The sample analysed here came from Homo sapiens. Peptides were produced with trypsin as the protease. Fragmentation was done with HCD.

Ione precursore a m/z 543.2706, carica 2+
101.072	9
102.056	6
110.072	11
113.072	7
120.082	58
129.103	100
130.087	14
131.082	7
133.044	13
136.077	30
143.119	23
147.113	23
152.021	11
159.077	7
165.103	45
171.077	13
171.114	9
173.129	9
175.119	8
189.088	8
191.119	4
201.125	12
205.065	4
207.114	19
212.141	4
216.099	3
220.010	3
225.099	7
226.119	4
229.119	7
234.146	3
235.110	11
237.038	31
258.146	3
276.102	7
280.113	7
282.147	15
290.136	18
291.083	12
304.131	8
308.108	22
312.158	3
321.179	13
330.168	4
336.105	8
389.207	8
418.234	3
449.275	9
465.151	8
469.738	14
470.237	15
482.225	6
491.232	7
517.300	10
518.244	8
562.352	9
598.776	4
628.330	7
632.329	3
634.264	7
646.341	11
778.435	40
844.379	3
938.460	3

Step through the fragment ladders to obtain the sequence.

A neutral mass of 1084.527 Da follows from the precursor at m/z 543.2706 with charge 2+.

Starting from water plus a proton (19.018), the y series reads from the C-terminus:
y1 147.113: +128.095 = K
y2 234.146: +87.033 = S
y3 321.179: +87.033 = S
y4 449.275: +128.096 = K
y? 778.435: +329.160 = an unread stretch
y? 938.460: +160.025 = C(+57.02)
MH+ exceeds the last y ion by 147.07, corresponding to F

The steps fix FC[+57.0215](329.160 Da)KSSK, where a mass stands for residues that they leave open.

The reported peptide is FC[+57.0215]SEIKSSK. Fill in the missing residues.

The gap of 329.160 is SEI, calculated 329.159.
The peptide's calculated mass is 1084.522 Da.

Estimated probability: 0.99
Peak labels: 147.11 is y_1 | 234.15 is y_2 | 321.18 is y_3 | 449.28 is y_4 | 778.44 is y_7 | 938.46 is y_8 | 469.74 is y_8²⁺ | 308.11 is b_2 | 129.10 is y_1-H2O | 130.09 is y_1-NH3 | 280.11 is a_2 | 312.16 is SEI-H2O internal | 330.17 is SEI internal | 102.06 is E immonium | 120.08 is F immonium | 133.04 is C(cam) immonium | 470.24 is y_8²⁺ isotope